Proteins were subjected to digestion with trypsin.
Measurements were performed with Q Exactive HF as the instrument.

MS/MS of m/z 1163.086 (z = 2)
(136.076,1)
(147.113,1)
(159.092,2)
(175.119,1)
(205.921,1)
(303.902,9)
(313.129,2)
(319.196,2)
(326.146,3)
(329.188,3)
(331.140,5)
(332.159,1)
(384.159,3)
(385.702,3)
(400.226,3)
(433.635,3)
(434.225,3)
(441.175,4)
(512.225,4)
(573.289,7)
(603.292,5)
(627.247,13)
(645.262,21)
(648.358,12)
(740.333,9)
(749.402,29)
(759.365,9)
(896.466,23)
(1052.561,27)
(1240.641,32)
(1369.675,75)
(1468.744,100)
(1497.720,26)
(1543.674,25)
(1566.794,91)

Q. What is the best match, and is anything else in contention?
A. WGSAGADIVVESTGVFTTLDTAK
ID confidence: near certain

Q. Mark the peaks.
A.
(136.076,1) unassigned
(147.113,1) y1
(159.092,2) imm. W
(175.119,1) unassigned
(205.921,1) unassigned
(303.902,9) unassigned
(313.129,2) b3-H2O
(319.196,2) y3
(326.146,3) unassigned
(329.188,3) unassigned
(331.140,5) b3
(332.159,1) unassigned
(384.159,3) b4-H2O
(385.702,3) unassigned
(400.226,3) unassigned
(433.635,3) unassigned
(434.225,3) y4
(441.175,4) unassigned
(512.225,4) b6-H2O
(573.289,7) unassigned
(603.292,5) unassigned
(627.247,13) b7-H2O
(645.262,21) b7
(648.358,12) y6
(740.333,9) b8-H2O
(749.402,29) y7
(759.365,9) unassigned
(896.466,23) y8
(1052.561,27) y10
(1240.641,32) y12
(1369.675,75) y13
(1468.744,100) y14
(1497.720,26) unassigned
(1543.674,25) unassigned
(1566.794,91) unassigned

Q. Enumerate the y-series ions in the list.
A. y1, y3, y4, y6, y7, y8, y10, y12, y13 and y14.